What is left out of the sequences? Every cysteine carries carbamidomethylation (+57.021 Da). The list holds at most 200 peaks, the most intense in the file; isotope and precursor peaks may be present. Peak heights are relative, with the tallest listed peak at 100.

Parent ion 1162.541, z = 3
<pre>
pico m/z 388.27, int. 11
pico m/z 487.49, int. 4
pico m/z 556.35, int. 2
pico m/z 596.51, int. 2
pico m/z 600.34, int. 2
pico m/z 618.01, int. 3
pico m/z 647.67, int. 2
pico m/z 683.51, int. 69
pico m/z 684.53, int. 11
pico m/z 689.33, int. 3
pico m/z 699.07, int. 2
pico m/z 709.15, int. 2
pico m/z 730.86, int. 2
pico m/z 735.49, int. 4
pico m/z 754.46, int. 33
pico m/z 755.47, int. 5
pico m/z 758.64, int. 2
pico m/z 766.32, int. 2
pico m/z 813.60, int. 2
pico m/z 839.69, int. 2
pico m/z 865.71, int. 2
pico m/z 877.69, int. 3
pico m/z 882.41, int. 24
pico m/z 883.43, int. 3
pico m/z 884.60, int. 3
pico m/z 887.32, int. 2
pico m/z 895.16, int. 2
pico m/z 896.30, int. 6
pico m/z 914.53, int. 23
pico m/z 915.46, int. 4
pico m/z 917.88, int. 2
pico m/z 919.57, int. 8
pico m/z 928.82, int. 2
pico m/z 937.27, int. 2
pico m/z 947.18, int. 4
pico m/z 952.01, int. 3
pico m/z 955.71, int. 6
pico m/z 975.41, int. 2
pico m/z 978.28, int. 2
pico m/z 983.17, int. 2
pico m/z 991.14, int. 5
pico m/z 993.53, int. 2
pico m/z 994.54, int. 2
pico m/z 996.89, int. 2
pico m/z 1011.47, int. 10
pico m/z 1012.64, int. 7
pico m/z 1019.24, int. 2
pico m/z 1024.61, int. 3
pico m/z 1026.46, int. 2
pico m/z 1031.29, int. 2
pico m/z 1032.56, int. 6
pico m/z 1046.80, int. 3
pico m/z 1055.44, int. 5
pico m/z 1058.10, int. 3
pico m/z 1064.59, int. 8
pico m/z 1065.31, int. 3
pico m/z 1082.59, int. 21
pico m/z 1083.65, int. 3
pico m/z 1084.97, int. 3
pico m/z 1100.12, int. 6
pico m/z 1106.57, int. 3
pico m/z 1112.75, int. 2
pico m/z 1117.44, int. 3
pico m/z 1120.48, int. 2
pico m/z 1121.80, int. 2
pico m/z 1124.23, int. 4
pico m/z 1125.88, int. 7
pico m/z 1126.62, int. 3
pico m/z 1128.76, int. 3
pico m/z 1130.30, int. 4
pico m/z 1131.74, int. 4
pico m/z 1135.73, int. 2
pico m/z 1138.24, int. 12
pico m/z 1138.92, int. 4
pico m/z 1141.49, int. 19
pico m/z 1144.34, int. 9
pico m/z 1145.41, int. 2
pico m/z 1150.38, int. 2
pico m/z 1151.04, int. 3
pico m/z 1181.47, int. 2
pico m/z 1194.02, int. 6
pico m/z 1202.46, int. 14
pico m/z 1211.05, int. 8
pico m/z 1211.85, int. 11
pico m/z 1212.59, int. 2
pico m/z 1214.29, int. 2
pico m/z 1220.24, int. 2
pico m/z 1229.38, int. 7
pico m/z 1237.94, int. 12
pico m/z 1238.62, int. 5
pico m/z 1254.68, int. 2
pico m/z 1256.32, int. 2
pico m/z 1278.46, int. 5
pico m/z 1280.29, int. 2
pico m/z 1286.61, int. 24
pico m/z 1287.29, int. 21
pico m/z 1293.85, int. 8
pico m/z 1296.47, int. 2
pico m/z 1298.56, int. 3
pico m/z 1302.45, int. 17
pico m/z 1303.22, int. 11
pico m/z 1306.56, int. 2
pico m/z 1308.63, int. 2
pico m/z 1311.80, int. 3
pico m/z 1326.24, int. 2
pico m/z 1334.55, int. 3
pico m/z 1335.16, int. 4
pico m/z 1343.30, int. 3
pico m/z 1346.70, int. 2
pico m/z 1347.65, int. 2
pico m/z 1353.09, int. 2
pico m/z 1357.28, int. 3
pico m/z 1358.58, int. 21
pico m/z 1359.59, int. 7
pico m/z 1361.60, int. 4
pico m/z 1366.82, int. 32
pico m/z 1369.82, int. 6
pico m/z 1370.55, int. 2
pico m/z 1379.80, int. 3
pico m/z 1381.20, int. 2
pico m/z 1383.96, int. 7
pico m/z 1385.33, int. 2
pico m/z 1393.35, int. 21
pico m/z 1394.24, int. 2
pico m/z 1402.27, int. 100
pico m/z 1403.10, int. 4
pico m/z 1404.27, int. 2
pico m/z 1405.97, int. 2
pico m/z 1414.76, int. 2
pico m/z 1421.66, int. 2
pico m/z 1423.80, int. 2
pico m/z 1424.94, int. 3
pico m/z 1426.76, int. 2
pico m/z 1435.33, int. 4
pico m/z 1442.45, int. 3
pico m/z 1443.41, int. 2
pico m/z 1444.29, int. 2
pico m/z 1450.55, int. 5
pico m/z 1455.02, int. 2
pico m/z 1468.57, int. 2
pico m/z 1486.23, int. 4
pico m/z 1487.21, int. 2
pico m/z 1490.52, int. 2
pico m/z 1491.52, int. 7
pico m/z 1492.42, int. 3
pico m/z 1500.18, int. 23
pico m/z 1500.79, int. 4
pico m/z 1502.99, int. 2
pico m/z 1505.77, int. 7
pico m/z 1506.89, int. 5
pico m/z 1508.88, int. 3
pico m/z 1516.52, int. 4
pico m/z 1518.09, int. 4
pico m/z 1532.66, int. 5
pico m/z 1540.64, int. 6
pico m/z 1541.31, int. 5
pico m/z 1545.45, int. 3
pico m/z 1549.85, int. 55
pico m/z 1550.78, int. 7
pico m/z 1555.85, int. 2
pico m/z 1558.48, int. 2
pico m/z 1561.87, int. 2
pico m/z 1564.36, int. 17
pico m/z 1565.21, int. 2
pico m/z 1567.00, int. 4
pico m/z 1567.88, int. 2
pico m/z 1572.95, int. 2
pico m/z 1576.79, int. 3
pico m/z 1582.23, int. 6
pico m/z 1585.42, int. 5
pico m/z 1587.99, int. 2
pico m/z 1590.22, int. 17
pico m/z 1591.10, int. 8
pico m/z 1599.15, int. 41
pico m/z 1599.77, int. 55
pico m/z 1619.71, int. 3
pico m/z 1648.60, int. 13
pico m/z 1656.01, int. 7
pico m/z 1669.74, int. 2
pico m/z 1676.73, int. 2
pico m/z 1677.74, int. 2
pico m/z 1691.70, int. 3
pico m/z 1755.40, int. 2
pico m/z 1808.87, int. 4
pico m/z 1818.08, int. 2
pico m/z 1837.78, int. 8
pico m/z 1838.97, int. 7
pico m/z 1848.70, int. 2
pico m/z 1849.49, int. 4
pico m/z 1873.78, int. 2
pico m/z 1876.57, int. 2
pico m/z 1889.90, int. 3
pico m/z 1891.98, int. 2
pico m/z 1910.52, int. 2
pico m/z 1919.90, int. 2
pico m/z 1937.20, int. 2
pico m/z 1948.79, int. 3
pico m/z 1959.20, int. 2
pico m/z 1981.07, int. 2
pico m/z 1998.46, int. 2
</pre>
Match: TKEPGSQGEPLYM[Oxidation]DVCTAM[Oxidation]FEAEQAPVVVGGR
How sure: 99%
Chemical formula: C148H233N39O52S3
Monoisotopic mass: 3484.5949 Da
Matched intensity: 54%
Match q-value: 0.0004
Protein's organism: Anaerotignum neopropionicum
Neutral mass: 3484.601 Da
Fragment assignments: 388.27 y4, 600.34 b6, 683.51 y7, 684.53 y7 isotope, 754.46 y8, 755.47 y8 isotope, 882.41 y9, 883.43 y9 isotope, 914.53 b9, 915.46 b9 isotope, 1011.47 y10 or b10, 1064.59 b19(2+) or y11-H2O, 1082.59 y11, 1083.65 y11 isotope, 1138.24 b20(2+), 1202.46 b21(2+), 1211.85 y12, 1237.94 b22(2+) or y22(2+), 1286.61 y23(2+), 1302.45 b23(2+), 1358.58 y13, 1359.59 y13 isotope, 1366.82 b24(2+), 1393.35 b25-H2O(2+), 1402.27 b25(2+), 1500.18 b27(2+), 1505.77 y14, 1506.89 y14 isotope, 1549.85 b28(2+) or b14, 1564.36 y29(2+), 1576.79 y15, 1590.22 b29-H2O(2+), 1599.15 b29(2+), 1648.60 b15, 1808.87 b16, 1837.78 y17, 1838.97 y17 isotope

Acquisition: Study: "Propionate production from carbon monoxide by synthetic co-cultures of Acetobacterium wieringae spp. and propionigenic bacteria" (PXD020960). Species listed for the study: Acetobacterium wieringae and Anaerotignum neopropionicum DSM 3847. Cell pellets lysed in SDS buffer with sonication; 60 µg protein run shortly on SDS-PAGE, lane cut into four slices, reduced, alkylated, in-gel trypsin digested, C18 cleanup; nanoLC C18 reversed phase, LTQ-Orbitrap XL positive mode, data-dependent CID MS/MS, label-free quantitation. Experimental condition: strain: Acetobacterium wieringae strain JM + Anaerotignum neopropionicum DSM 3847; material: cell pellet; treatment: carbon monoxide with 20 mM acetate; medium: basal medium with 1 mM formate, 0.1 g/L yeast extract, 20 mM acetate, CO/N2/CO2 (50:30:20) headspace; time: day 15; extract: SDS lysate, in-gel trypsin digest; fraction: gel slice 1. Protein digestion was performed with trypsin. Spectra were acquired by CID fragmentation. MS2 resolution: low (0.5 m/z tolerance).